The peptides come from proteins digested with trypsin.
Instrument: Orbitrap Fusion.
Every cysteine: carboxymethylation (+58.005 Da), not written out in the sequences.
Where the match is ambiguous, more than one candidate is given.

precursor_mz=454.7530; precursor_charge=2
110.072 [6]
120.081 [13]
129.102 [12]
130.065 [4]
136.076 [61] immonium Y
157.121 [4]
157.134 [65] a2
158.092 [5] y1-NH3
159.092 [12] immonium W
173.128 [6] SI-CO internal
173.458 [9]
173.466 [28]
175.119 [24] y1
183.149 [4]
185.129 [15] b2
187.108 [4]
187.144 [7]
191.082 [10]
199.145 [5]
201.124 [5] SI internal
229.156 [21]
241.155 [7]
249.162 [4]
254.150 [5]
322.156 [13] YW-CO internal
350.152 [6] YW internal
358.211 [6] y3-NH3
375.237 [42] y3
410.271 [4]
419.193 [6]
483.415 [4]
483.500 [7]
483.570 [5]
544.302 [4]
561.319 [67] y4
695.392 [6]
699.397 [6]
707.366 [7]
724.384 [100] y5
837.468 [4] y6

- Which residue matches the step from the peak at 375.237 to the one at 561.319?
  The step is 186.082; tryptophan (W) has residue mass 186.079 and matches it.

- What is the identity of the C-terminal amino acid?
  Arginine, written R.

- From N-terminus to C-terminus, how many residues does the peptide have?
  7 residues long.

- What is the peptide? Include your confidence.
  1. ALYWSIR [secure, 99%]

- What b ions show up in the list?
  b2.

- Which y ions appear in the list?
  y1, y3, y4, y5 and y6.